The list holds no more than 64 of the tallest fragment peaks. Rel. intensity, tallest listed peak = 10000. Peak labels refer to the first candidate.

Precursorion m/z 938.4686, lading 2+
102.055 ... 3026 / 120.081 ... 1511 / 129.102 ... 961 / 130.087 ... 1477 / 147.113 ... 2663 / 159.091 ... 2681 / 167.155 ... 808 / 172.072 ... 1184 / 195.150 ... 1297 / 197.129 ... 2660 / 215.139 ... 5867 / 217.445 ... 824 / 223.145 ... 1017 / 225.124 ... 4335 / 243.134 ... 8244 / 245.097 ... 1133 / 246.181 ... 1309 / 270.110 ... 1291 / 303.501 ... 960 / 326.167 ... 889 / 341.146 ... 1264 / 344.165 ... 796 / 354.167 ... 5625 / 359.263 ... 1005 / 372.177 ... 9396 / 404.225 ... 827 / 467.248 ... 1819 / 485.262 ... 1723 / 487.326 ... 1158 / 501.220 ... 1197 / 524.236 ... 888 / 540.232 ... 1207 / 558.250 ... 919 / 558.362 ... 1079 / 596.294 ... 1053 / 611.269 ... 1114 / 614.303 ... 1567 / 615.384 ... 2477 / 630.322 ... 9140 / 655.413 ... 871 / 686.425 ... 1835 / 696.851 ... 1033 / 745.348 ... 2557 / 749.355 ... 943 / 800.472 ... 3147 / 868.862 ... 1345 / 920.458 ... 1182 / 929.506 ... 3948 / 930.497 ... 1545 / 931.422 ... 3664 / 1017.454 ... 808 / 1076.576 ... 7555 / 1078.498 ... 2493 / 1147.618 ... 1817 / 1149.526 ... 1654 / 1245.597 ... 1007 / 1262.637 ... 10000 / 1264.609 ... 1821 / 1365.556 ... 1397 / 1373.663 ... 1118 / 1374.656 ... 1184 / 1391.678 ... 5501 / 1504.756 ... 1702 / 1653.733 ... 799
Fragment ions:
147.113	y1
246.181	y2
359.263	y3
487.326	y4
558.362	y5
615.384	y6
686.425	y7
800.472	y8
929.506	y9
1076.576	y10
1147.618	y11
1262.637	y12
1391.678	y13
1504.756	y14
243.134	b2
372.177	b3
485.262	b4
614.303	b5
129.102	y1-H2O
130.087	y1-NH3
1245.597	y12-NH3
1373.663	y13-H2O
1374.656	y13-NH3
225.124	b2-H2O
354.167	b3-H2O
467.248	b4-H2O
596.294	b5-H2O
102.055	a1
215.139	a2
120.081	immonium F
Assignment: EIELEDAFENAGAQLVK
Reliability: near certain
Not ruled out: none
Modifications: none
Molecular formula: C82H130N20O30
Calculated monoisotopic mass: 1874.9262 Da
Cleavages seen: 15 of 16
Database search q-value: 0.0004
From protein: Chaperonin GroEL (groL, A0ABT6TC91)
Position in protein: 58-74
Order not fixed by the main ion series: E1-I2

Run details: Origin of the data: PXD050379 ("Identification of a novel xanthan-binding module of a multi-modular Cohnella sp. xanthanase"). The sample was taken from Cohnella sp. The sample: strain: 56 VKM B-36720; genome: JAZDQE000000000; material: culture supernatant (secretome); extract: in-gel tryptic digest. The protease here was trypsin. Mass spectrometer: Q Exactive HF. Fragmentation method: HCD.